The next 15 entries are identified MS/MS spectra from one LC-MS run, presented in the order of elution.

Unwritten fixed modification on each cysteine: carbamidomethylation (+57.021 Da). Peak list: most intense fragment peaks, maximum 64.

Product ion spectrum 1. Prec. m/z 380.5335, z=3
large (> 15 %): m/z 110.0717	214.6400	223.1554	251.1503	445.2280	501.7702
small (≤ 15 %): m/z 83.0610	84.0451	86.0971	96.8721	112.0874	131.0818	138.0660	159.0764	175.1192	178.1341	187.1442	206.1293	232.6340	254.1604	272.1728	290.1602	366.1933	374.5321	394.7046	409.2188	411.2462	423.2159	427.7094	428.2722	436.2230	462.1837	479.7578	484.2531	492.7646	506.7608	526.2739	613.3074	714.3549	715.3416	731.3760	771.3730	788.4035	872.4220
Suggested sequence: HLTGTSDRPR
ID confidence: very likely, 90%
Intensity explained: 91% | Order not shown by the fragments: T5-D7
Interpreted peaks:
* 86.0971 = L/I immonium
* 110.0717 = H immonium
* 112.0874 = R-NH3 immonium
* 131.0818 = internal TG-CO
* 159.0764 = internal TG
* 175.1192 = y1
* 206.1293 = y3-NH3^2
* 214.6400 = y3^2
* 223.1554 = a2
* 251.1503 = b2
* 254.1604 = y2-H2O
* 272.1728 = y2
* 366.1933 = y6^2
* 374.5321 = precursor-H2O^3
* 394.7046 = y7^2
* 409.2188 = b4
* 411.2462 = y3-NH3
* 428.2722 = y3
* 436.2230 = y8-H2O^2
* 445.2280 = y8^2
* 492.7646 = y9-H2O^2
* 501.7702 = y9^2
* 526.2739 = y4-NH3
* 613.3074 = y5-NH3
* 714.3549 = y6-NH3
* 731.3760 = y6
* 771.3730 = y7-NH3
* 788.4035 = y7
* 872.4220 = y8-NH3

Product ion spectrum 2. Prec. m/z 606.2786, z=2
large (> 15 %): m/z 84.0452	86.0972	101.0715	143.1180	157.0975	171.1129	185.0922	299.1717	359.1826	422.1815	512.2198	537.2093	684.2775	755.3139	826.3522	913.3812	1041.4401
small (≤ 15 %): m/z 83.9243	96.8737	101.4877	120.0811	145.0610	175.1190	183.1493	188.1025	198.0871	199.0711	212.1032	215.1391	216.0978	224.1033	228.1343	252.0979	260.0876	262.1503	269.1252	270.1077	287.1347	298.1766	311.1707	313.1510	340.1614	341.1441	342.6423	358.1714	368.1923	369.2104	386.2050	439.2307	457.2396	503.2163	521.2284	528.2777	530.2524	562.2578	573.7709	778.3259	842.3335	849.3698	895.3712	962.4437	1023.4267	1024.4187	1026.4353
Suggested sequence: AVQSAAFDCSR
ID confidence: near certain, 99%
Intensity explained: 76% | Order not shown by the fragments: A1-V2
Interpreted peaks:
* 84.0452 = Q-NH3 immonium
* 101.0715 = Q immonium
* 120.0811 = F immonium
* 143.1180 = a2
* 171.1129 = b2
* 175.1190 = y1
* 188.1025 = internal QS-CO
* 198.0871 = internal QS-H2O
* 216.0978 = internal QS
* 228.1343 = internal VQ
* 262.1503 = y2
* 269.1252 = internal QSA-H2O
* 287.1347 = internal QSA
* 299.1717 = b3
* 342.6423 = y5^2
* 358.1714 = internal QSAA
* 368.1923 = b4-H2O
* 386.2050 = b4
* 422.1815 = y3
* 439.2307 = b5-H2O
* 457.2396 = b5
* 512.2198 = y9-H2O^2
* 521.2284 = y9^2
* 528.2777 = b6
* 537.2093 = y4
* 684.2775 = y5
* 755.3139 = y6
* 826.3522 = y7
* 895.3712 = y8-H2O
* 913.3812 = y8
* 1023.4267 = y9-H2O
* 1024.4187 = y9-NH3
* 1041.4401 = y9

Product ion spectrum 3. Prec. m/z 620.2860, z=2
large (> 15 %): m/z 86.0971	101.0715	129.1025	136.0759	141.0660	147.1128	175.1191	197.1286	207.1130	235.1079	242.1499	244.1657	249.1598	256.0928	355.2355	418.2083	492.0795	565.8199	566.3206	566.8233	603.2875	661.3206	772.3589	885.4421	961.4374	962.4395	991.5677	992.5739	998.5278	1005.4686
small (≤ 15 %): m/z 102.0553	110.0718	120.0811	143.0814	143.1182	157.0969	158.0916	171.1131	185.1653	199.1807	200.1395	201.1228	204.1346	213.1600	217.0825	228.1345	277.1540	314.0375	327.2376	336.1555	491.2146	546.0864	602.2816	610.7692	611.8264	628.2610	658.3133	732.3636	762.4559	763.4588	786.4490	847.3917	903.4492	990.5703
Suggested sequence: YATLYHQQES
ID confidence: near certain, 99%
Intensity explained: 24% | Order not shown by the fragments: Y1-A2, L4-Y5, E9-S10
Interpreted peaks:
* 86.0971 = L/I immonium
* 101.0715 = Q immonium
* 102.0553 = E immonium
* 110.0718 = H immonium
* 136.0759 = Y immonium
* 207.1130 = a2
* 217.0825 = y2-H2O
* 235.1079 = b2
* 336.1555 = b3
* 491.2146 = y4
* 628.2610 = y5
* 1005.4686 = b8

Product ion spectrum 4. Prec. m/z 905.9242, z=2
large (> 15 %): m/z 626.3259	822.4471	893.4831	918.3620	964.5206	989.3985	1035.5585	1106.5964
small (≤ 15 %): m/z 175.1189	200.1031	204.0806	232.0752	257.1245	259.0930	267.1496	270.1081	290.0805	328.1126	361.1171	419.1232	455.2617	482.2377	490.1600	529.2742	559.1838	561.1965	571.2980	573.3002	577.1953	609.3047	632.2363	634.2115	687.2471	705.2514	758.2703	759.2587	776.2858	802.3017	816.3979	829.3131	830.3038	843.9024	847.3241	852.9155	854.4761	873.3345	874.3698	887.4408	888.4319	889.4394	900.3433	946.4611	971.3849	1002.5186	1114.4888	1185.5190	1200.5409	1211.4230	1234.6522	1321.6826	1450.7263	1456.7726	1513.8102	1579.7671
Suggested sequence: ACEESQAAAAPVPPQER
ID confidence: near certain, 99%
Intensity explained: 86% | Order not shown by the fragments: A1-C2, P11-V12, P14-E16
Interpreted peaks:
* 175.1189 = y1
* 200.1031 = internal QA
* 204.0806 = a2
* 232.0752 = b2
* 259.0930 = internal EE
* 290.0805 = internal CE
* 361.1171 = b3
* 419.1232 = internal CEE
* 490.1600 = b4
* 529.2742 = y4
* 559.1838 = b5-H2O
* 577.1953 = b5
* 609.3047 = y5-NH3
* 626.3259 = y5
* 705.2514 = b6
* 758.2703 = b7-H2O
* 759.2587 = b7-NH3
* 776.2858 = b7
* 822.4471 = y7
* 829.3131 = b8-H2O
* 830.3038 = b8-NH3
* 847.3241 = b8
* 893.4831 = y8
* 900.3433 = b9-H2O
* 918.3620 = b9
* 964.5206 = y9
* 971.3849 = b10-H2O
* 989.3985 = b10
* 1035.5585 = y10
* 1106.5964 = y11
* 1185.5190 = b12
* 1234.6522 = y12
* 1321.6826 = y13
* 1450.7263 = y14
* 1579.7671 = y15

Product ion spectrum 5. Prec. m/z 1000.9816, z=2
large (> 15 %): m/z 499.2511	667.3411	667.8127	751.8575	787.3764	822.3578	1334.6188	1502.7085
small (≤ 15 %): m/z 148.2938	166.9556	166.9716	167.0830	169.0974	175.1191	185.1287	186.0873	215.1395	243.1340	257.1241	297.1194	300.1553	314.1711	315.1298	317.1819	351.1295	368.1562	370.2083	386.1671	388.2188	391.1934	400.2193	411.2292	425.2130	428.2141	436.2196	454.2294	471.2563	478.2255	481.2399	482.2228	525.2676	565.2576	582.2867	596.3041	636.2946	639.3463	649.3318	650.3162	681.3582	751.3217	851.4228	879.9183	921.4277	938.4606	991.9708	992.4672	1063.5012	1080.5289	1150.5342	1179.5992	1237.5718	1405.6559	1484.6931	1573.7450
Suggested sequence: LEGQAPAPSSAAVADASSSER
ID confidence: near certain, 99%
Intensity explained: 89% | Order not shown by the fragments: L1-E2, S19-E20
Interpreted peaks:
* 169.0974 = internal AP
* 175.1191 = y1
* 186.0873 = internal GQ
* 215.1395 = a2
* 243.1340 = b2
* 257.1241 = internal GQA
* 297.1194 = internal EGQ-H2O
* 300.1553 = b3
* 315.1298 = internal EGQ
* 386.1671 = internal EGQA
* 391.1934 = y3
* 400.2193 = a4
* 428.2141 = b4
* 471.2563 = a5
* 478.2255 = y4
* 481.2399 = b5-H2O
* 482.2228 = b5-NH3
* 499.2511 = b5
* 565.2576 = y5
* 596.3041 = b6
* 636.2946 = y6
* 639.3463 = a7
* 649.3318 = b7-H2O
* 650.3162 = b7-NH3
* 667.3411 = b7
* 667.8127 = y14^2
* 751.3217 = y7
* 751.8575 = y16^2
* 787.3764 = y17^2
* 822.3578 = y8
* 851.4228 = b9
* 879.9183 = y19^2
* 921.4277 = y9
* 938.4606 = b10
* 991.9708 = precursor-H2O^2
* 992.4672 = y10
* 1063.5012 = y11
* 1080.5289 = b12
* 1150.5342 = y12
* 1179.5992 = b13
* 1237.5718 = y13
* 1334.6188 = y14
* 1405.6559 = y15
* 1484.6931 = y16-H2O
* 1502.7085 = y16
* 1573.7450 = y17

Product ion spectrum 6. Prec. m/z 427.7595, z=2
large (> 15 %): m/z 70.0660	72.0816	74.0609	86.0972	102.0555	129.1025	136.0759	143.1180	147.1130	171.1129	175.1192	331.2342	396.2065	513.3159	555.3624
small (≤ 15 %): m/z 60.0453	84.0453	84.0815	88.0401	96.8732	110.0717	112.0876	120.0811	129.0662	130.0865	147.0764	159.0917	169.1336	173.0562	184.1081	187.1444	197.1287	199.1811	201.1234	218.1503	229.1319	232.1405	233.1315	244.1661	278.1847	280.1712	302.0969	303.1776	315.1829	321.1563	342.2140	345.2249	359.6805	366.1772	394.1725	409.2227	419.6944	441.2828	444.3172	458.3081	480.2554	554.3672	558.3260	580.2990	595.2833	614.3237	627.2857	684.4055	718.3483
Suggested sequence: AVEPLLGR
ID confidence: near certain, 99%
Intensity explained: 50% | Order not shown by the fragments: A1-V2
Interpreted peaks:
* 70.0660 = P immonium
* 72.0816 = V immonium
* 84.0453 = E-H2O immonium
* 86.0972 = L/I immonium
* 102.0555 = E immonium
* 112.0876 = R-NH3 immonium
* 143.1180 = a2
* 171.1129 = b2
* 175.1192 = y1
* 232.1405 = y2
* 278.1847 = y5^2
* 345.2249 = y3
* 441.2828 = y4-NH3
* 458.3081 = y4
* 555.3624 = y5
* 684.4055 = y6

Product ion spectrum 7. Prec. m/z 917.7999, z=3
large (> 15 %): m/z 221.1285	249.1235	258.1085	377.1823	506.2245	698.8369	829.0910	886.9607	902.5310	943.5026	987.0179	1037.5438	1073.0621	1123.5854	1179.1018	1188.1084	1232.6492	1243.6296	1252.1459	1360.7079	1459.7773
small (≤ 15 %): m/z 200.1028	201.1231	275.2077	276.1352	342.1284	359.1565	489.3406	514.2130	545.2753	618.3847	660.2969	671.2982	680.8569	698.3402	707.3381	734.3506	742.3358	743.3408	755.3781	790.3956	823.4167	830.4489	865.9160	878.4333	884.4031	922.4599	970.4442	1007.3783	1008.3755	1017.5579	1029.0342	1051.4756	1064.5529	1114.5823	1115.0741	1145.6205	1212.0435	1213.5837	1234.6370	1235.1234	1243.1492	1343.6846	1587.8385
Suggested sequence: TFQETATSLNAQVQSQDGQVETLKK
ID confidence: near certain, 99%
Intensity explained: 75% | Order not shown by the fragments: T1-F2, N10-A11, G18-V20, T22-L23
Interpreted peaks:
* 200.1028 = internal AQ
* 201.1231 = internal SL
* 221.1285 = a2
* 249.1235 = b2
* 258.1085 = internal QE
* 275.2077 = y2
* 276.1352 = internal FQ
* 359.1565 = internal QET
* 377.1823 = b3
* 489.3406 = y4
* 506.2245 = b4
* 618.3847 = y5
* 660.2969 = b6-H2O
* 680.8569 = y12^2
* 886.9607 = y16^2
* 902.5310 = y8
* 943.5026 = y17^2
* 987.0179 = y18^2
* 1017.5579 = y9
* 1029.0342 = y19-NH3^2
* 1037.5438 = y19^2
* 1064.5529 = y20-NH3^2
* 1073.0621 = y20^2
* 1114.5823 = y21-H2O^2
* 1115.0741 = y21-NH3^2
* 1123.5854 = y21^2
* 1145.6205 = y10
* 1179.1018 = y22-H2O^2
* 1188.1084 = y22^2
* 1232.6492 = y11
* 1243.6296 = y23-NH3^2
* 1252.1459 = y23^2
* 1343.6846 = y12-NH3
* 1360.7079 = y12
* 1459.7773 = y13
* 1587.8385 = y14

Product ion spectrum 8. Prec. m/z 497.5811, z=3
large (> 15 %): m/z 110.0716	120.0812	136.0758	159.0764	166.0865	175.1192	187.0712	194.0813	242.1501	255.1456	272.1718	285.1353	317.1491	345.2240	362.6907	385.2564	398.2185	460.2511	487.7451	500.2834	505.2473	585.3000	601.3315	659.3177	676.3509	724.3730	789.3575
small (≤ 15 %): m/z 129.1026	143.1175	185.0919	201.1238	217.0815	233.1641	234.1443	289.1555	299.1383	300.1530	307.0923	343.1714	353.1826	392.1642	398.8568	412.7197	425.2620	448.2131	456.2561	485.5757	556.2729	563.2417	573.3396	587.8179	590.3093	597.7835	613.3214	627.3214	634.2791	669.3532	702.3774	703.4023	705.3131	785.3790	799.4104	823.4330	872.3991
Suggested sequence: LFHFDETTDLPR
ID confidence: near certain, 99%
Intensity explained: 30% | Order not shown by the fragments: L1-H3, F4-E6
Interpreted peaks:
* 110.0716 = H immonium
* 120.0812 = F immonium
* 175.1192 = y1
* 233.1641 = a2
* 255.1456 = y2-NH3
* 272.1718 = y2
* 385.2564 = y3
* 398.2185 = b3
* 500.2834 = y4
* 601.3315 = y5
* 702.3774 = y6
* 789.3575 = b6
* 872.3991 = b7-H2O
Likely co-fragmented peptide: DALQQLVPSDLHR/3 at m/z 497.93, with b2 187.0712, b3 300.1530, y3 425.2620, b5 556.2729, y5 627.3214, b6 669.3532, y6 724.3730

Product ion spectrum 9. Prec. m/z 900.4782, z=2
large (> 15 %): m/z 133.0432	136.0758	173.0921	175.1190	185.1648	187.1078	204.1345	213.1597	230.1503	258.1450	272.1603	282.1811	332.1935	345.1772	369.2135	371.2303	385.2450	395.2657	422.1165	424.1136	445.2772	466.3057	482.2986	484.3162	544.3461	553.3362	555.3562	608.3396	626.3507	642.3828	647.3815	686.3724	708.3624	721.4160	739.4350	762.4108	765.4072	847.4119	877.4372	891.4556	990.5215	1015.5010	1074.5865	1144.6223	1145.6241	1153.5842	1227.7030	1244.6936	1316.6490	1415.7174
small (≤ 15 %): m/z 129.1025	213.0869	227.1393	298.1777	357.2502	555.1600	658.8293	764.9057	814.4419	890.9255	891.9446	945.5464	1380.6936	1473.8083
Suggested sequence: TAVIVYYLDDSAVSKR
ID confidence: near certain, 99%
Intensity explained: 50% | Order not shown by the fragments: T1-A2, S11-K15
Interpreted peaks:
* 136.0758 = Y immonium
* 173.0921 = b2
* 175.1190 = y1
* 185.1648 = internal VI-CO
* 187.1078 = internal VS
* 213.1597 = internal VI
* 258.1450 = internal SAV
* 272.1603 = b3
* 345.1772 = internal SAVS
* 357.2502 = a4
* 385.2450 = b4
* 466.3057 = b5-H2O
* 484.3162 = b5
* 647.3815 = b6
* 658.8293 = y11^2
* 708.3624 = y12^2
* 762.4108 = y7
* 764.9057 = y13^2
* 765.4072 = y13^2 iso1
* 814.4419 = y14^2
* 877.4372 = y8
* 990.5215 = y9
* 1153.5842 = b10
* 1316.6490 = y11
* 1415.7174 = y12

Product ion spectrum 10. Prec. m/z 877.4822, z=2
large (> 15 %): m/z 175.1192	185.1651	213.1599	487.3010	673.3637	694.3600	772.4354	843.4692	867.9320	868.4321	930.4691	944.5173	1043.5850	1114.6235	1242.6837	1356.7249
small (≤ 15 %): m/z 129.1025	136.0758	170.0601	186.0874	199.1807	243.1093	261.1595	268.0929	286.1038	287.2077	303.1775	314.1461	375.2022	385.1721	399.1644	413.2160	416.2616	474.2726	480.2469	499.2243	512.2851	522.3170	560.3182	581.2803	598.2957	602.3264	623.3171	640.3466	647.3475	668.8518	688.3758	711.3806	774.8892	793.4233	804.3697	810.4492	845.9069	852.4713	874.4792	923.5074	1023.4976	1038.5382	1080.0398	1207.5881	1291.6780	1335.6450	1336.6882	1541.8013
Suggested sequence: VIGQNQAVTAVADAIQR
ID confidence: near certain, 99%
Intensity explained: 58% | Order not shown by the fragments: V1-I2, G3-Q4
Interpreted peaks:
* 175.1192 = y1
* 185.1651 = a2
* 186.0874 = internal GQ
* 213.1599 = b2
* 243.1093 = internal QN
* 303.1775 = y2
* 314.1461 = internal NQA
* 413.2160 = internal IGQN
* 416.2616 = y3
* 487.3010 = y4
* 512.2851 = b5
* 602.3264 = y5
* 623.3171 = b6-NH3
* 640.3466 = b6
* 673.3637 = y6
* 711.3806 = b7
* 772.4354 = y7
* 793.4233 = b8-NH3
* 810.4492 = b8
* 843.4692 = y8
* 944.5173 = y9
* 1043.5850 = y10
* 1114.6235 = y11
* 1242.6837 = y12
* 1356.7249 = y13
* 1541.8013 = y15

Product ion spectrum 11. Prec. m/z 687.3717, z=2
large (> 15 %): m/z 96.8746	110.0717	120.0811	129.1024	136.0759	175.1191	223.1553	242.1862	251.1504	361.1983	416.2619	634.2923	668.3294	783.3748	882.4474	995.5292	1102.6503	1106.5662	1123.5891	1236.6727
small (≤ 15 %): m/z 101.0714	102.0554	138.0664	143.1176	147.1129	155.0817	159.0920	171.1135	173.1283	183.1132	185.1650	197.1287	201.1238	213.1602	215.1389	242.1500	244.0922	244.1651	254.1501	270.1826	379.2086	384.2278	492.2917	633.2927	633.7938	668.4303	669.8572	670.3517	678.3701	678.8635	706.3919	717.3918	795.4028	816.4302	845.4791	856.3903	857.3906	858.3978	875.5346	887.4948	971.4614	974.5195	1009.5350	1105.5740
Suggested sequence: HLQLVDQFFAR
ID confidence: near certain, 99%
Intensity explained: 54% | Order not shown by the fragments: Q7-A10
Interpreted peaks:
* 101.0714 = Q immonium
* 110.0717 = H immonium
* 120.0811 = F immonium
* 175.1191 = y1
* 185.1650 = internal LV-CO
* 213.1602 = internal LV
* 223.1553 = a2
* 242.1500 = internal LQ
* 244.0922 = internal DQ
* 251.1504 = b2
* 361.1983 = b3-H2O
* 379.2086 = b3
* 492.2917 = b4
* 678.3701 = precursor-H2O^2
* 706.3919 = b6
* 783.3748 = y6
* 816.4302 = b7-H2O
* 882.4474 = y7
* 995.5292 = y8
* 1105.5740 = y9-H2O
* 1106.5662 = y9-NH3
* 1123.5891 = y9
* 1236.6727 = y10

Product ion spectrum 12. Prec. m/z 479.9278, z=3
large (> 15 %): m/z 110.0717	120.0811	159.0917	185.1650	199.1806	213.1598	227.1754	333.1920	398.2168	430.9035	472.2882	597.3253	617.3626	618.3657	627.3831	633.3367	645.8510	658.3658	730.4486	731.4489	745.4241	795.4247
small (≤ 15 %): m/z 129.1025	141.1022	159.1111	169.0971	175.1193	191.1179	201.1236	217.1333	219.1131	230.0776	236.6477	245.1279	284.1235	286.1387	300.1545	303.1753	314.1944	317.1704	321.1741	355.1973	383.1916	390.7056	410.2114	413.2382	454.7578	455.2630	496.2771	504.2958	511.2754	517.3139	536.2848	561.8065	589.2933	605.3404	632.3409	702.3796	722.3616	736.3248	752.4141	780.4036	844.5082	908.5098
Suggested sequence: FPADVLHWPLSR
ID confidence: near certain, 99%
Intensity explained: 65% | Order not shown by the fragments: P9-S11
Interpreted peaks:
* 110.0717 = H immonium
* 120.0811 = F immonium
* 141.1022 = internal PA-CO
* 159.0917 = W immonium
* 169.0971 = internal PA
* 175.1193 = y1
* 185.1650 = internal VL-CO
* 201.1236 = internal LS
* 213.1598 = internal VL
* 217.1333 = a2
* 236.6477 = y4^2
* 245.1279 = b2
* 284.1235 = internal PAD
* 286.1387 = internal ADV
* 321.1741 = y5-NH3^2
* 383.1916 = internal PADV
* 390.7056 = b7^2
* 398.2168 = y6^2
* 430.9035 = y11^3
* 454.7578 = y7^2
* 455.2630 = y4-NH3
* 472.2882 = y4
* 496.2771 = internal PADVL
* 504.2958 = y8^2
* 561.8065 = y9^2
* 597.3253 = y10^2
* 633.3367 = internal PADVLH
* 645.8510 = y11^2
* 658.3658 = y5
* 752.4141 = a7
* 780.4036 = b7
* 795.4247 = y6
* 908.5098 = y7

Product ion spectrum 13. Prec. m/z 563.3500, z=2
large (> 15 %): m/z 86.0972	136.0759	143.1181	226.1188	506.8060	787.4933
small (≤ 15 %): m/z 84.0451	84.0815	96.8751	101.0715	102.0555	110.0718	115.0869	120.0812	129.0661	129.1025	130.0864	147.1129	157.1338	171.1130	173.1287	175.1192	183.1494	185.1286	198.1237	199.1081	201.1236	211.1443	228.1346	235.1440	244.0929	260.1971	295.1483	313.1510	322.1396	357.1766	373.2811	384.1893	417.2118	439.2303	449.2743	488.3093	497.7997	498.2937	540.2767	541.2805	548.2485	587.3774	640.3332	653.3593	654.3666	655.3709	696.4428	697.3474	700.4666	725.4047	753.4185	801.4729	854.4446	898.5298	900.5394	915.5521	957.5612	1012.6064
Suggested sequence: IPQSLVDLLK
ID confidence: near certain, 99%
Intensity explained: 66% | Order not shown by the fragments: none
Interpreted peaks:
* 84.0451 = Q-NH3 immonium
* 84.0815 = K-NH3 immonium
* 86.0972 = L/I immonium
* 101.0715 = Q immonium
* 129.1025 = y1-H2O
* 130.0864 = y1-NH3
* 147.1129 = y1
* 173.1287 = internal SL-CO
* 183.1494 = a2
* 198.1237 = internal PQ-CO
* 201.1236 = internal SL
* 211.1443 = b2
* 226.1188 = internal PQ
* 260.1971 = y2
* 313.1510 = internal PQS
* 373.2811 = y3
* 449.2743 = y8-H2O^2
* 488.3093 = y4
* 497.7997 = y9-H2O^2
* 498.2937 = y9-NH3^2
* 506.8060 = y9^2
* 587.3774 = y5
* 640.3332 = internal PQSLVD
* 700.4666 = y6
* 753.4185 = b7
* 787.4933 = y7
* 898.5298 = y8-NH3
* 915.5521 = y8
* 1012.6064 = y9

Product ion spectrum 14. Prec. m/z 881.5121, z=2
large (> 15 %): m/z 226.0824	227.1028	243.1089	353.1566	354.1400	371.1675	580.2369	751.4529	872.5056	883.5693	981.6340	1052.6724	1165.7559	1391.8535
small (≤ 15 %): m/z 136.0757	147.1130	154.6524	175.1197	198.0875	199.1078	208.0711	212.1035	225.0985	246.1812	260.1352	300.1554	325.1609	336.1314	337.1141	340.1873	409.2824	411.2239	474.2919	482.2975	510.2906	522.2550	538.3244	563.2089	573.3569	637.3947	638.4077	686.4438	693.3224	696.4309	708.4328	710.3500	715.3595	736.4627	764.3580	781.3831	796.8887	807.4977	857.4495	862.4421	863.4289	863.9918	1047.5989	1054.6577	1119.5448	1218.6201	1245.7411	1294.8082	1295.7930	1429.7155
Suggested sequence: QNQPEIAVPVLVEVVK
ID confidence: near certain, 99%
Intensity explained: 75% | Order not shown by the fragments: Q1-N2, V8-V10, E13-V14
Interpreted peaks:
* 147.1130 = y1
* 199.1078 = internal PE-CO
* 225.0985 = b2-H2O
* 226.0824 = b2-NH3
* 227.1028 = internal PE
* 243.1089 = b2
* 246.1812 = y2
* 340.1873 = internal PEI
* 353.1566 = b3-H2O
* 354.1400 = b3-NH3
* 371.1675 = b3
* 409.2824 = internal VPVL
* 411.2239 = internal PEIA
* 474.2919 = y4
* 510.2906 = internal PEIAV
* 538.3244 = internal PVLVE
* 573.3569 = y5
* 580.2369 = b5-NH3
* 637.3947 = internal PVLVEV
* 686.4438 = y6
* 693.3224 = b6-NH3
* 696.4309 = y13^2
* 710.3500 = b6
* 751.4529 = y14-H2O^2
* 764.3580 = b7-NH3
* 781.3831 = b7
* 862.4421 = b8-H2O
* 863.4289 = b8-NH3
* 872.5056 = precursor-H2O^2
* 981.6340 = y9
* 1052.6724 = y10
* 1165.7559 = y11
* 1294.8082 = y12
* 1391.8535 = y13
Likely co-fragmented peptide: GIYPNVDFYSGLVYR/2 at m/z 881.94, with y1 175.1197, y7 857.4495, y9 1119.5448, y10 1218.6201, y12 1429.7155

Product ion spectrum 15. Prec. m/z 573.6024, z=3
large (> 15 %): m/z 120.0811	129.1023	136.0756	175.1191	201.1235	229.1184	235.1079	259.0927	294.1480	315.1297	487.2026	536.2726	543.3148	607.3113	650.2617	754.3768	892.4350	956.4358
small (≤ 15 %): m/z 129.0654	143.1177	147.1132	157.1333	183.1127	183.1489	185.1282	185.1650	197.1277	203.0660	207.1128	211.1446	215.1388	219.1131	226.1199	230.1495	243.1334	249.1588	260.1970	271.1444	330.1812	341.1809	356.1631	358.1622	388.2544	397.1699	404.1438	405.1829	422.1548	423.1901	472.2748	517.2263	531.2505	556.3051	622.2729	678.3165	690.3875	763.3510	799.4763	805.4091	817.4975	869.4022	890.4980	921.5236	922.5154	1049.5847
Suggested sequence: DIEEYISDFALEM[Oxidation]K
ID confidence: near certain, 99%
Intensity explained: 73% | Order not shown by the fragments: D1-I2
Interpreted peaks:
* 120.0811 = F immonium
* 129.1023 = y1-H2O
* 136.0756 = Y immonium
* 147.1132 = y1
* 157.1333 = internal AL-CO
* 185.1282 = internal AL
* 201.1235 = a2
* 203.0660 = internal SD
* 215.1388 = internal IE-CO
* 219.1131 = internal FA
* 229.1184 = b2
* 230.1495 = y2-CH4SO
* 243.1334 = internal IE
* 259.0927 = internal EE
* 294.1480 = y2
* 358.1622 = b3
* 404.1438 = internal EEY-H2O
* 405.1829 = y3-H2O
* 422.1548 = internal EEY
* 423.1901 = y3
* 472.2748 = y4-CH4SO
* 487.2026 = b4
* 536.2726 = y4
* 543.3148 = y5-CH4SO
* 607.3113 = y5
* 622.2729 = a5
* 650.2617 = b5
* 754.3768 = y6
* 763.3510 = b6
* 805.4091 = y7-CH4SO
* 869.4022 = y7
* 892.4350 = y8-CH4SO
* 956.4358 = y8

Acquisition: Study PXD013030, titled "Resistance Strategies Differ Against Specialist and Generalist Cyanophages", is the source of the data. Conditions of this sample: organism: Synechococcus; treatment: cyanophage infection. Peptides were produced with trypsin as the protease. MS instrument: Q Exactive | fragmentation: HCD.